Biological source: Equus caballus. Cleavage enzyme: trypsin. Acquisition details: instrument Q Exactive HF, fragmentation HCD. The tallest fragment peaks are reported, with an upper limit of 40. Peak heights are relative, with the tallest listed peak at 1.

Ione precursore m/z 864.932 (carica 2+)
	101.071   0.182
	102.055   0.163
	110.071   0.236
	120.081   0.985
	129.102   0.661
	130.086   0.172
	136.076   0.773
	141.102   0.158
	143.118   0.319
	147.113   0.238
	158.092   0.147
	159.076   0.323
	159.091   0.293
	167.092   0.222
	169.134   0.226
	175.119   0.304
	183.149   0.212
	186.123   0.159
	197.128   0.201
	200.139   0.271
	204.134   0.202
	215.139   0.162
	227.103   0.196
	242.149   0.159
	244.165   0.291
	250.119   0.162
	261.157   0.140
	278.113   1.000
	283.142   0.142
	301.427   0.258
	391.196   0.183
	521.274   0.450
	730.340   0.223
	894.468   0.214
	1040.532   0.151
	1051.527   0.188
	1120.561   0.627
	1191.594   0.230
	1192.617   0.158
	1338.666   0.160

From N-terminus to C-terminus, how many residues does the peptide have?
Number of residues: 14.

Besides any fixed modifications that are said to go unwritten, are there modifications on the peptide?
None to report.

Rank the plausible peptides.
{"YNLFAPEIQFDFPK": 0.99}

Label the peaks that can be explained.
Q immonium = 101.071, E immonium = 102.055, F immonium = 120.081, y1-H2O = 129.102, y1-NH3 = 130.086, Y immonium = 136.076, y1 = 147.113, internal PE = 227.103, internal IQ = 242.149, y2 = 244.165, a2 = 250.119, internal LF = 261.157, b2 = 278.113, b3 = 391.196, internal PEIQFD = 730.340, y7 = 894.468, y9 = 1120.561, y10 = 1191.594, y11 = 1338.666

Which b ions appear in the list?
b2 and b3.

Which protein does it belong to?
CN hydrolase domain-containing protein (A0A9L0RVT4), residues 180 to 193.

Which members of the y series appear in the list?
y1, y2, y7, y9, y10 and y11.